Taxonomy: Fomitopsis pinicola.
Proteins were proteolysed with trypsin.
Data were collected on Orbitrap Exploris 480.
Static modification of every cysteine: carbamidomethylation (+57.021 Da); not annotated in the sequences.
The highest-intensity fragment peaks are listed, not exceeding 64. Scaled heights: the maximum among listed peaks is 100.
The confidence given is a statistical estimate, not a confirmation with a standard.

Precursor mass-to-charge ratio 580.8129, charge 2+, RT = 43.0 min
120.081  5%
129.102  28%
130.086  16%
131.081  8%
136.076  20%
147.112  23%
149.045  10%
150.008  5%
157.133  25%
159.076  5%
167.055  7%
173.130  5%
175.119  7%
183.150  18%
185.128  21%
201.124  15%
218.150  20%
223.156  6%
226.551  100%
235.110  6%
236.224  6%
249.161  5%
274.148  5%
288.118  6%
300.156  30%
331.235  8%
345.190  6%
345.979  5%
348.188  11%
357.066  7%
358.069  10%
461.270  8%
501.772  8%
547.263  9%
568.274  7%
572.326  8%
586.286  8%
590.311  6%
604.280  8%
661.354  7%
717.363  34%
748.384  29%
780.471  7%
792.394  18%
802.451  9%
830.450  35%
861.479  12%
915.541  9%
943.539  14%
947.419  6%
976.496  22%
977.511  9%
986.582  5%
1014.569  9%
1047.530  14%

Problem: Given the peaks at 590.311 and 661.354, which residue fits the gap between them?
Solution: It works out to 71.043, which fits alanine (A) (residue mass 71.037).

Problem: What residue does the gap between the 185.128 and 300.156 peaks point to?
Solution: The spacing of 115.028 matches aspartate (D), whose residue mass is 115.027.

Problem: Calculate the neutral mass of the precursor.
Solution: A neutral mass of 1159.611 Da follows from (m/z − 1.00728) × 2.

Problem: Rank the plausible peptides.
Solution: IADISAELNSK, 0.99

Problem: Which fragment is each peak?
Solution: y1 +K 147.112, y3 +NS 348.188, y4 +L 461.270, y5 +E 590.311, y6 +A 661.354, y7 +S 748.384, y9 +DI 976.496, y10 +A 1047.530, b2 +IA 185.128, b3 +D 300.156, y1-H2O 129.102, y1-NH3 130.086, a2 157.133, SAE internal 288.118

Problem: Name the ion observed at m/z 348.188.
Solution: m/z 348.188 is y3: the last 3 residues (NSK), charge 1+.

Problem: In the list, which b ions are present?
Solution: b2 and b3.

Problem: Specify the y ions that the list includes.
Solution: y1, y3, y4, y5, y6, y7, y9 and y10.

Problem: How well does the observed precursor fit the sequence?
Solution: The theoretical m/z is 580.8115, which gives an error of +2.4 ppm.